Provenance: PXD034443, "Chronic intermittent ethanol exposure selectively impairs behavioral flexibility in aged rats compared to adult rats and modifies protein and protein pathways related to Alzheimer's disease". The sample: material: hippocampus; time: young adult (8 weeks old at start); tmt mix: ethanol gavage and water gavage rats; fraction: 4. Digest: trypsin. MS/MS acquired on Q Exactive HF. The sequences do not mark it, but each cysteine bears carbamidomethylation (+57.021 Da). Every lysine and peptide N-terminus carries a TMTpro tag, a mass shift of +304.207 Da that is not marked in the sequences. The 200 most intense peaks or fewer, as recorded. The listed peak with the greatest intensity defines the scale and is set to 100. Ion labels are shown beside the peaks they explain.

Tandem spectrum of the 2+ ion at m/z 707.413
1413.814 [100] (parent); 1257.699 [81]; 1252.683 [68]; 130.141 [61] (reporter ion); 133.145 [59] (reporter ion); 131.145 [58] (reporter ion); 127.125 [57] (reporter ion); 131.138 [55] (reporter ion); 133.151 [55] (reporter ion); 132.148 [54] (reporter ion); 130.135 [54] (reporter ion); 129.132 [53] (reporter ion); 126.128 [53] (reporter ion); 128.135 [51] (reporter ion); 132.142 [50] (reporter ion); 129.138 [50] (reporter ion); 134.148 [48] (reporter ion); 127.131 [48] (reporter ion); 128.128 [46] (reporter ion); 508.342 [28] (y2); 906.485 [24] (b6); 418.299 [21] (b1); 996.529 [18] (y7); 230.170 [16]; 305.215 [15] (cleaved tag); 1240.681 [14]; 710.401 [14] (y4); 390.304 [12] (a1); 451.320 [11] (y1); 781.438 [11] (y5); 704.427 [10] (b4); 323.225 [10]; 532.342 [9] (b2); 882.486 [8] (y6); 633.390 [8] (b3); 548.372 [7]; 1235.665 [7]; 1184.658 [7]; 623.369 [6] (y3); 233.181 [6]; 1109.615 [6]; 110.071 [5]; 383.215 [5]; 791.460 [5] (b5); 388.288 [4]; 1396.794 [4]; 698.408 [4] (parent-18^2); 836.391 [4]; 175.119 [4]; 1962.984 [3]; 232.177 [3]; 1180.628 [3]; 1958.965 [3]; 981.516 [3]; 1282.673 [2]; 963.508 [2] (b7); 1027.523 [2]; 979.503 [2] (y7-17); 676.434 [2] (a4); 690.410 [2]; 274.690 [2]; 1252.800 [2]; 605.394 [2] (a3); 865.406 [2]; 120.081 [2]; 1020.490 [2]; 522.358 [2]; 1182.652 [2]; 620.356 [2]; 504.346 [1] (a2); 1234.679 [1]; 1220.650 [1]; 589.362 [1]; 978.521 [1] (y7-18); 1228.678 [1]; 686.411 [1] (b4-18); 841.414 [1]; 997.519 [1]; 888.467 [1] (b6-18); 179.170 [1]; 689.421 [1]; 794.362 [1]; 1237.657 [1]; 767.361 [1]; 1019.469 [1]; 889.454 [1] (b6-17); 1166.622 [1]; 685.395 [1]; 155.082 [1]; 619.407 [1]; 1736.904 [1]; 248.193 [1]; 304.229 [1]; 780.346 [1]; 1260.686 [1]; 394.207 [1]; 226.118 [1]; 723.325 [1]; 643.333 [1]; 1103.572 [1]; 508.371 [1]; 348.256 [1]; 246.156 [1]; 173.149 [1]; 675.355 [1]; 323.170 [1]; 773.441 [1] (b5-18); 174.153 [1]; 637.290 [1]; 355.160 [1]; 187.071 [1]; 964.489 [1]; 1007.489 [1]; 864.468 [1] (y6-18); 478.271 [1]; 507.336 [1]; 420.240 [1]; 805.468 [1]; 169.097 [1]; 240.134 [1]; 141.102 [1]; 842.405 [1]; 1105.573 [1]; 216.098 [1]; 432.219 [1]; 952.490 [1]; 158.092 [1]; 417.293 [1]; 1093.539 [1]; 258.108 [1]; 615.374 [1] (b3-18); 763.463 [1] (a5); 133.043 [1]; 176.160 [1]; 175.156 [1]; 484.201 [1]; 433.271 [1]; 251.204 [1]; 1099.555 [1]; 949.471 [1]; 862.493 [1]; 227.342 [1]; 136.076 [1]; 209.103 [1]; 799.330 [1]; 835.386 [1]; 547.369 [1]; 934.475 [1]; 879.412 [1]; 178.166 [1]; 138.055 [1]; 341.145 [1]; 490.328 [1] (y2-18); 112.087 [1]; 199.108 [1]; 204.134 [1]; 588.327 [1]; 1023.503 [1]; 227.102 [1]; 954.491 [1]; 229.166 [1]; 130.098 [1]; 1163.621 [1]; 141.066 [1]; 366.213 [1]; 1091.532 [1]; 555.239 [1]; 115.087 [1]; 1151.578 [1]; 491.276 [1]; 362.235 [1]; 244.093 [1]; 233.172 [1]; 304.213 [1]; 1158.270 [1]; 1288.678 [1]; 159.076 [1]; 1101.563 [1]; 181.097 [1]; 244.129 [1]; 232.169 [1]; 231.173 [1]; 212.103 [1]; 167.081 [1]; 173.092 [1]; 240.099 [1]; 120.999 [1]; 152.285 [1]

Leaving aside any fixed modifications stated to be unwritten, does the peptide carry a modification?
No, none to report.

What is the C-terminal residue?
K = lysine.

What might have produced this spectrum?
INTASDGK
Confidence: confident

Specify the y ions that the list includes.
y1, y2, y3, y4, y5, y6 and y7.

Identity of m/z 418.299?
The peak at m/z 418.299 is the ion b1, which here means the first residue (I), charge 1+.

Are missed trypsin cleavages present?
None present.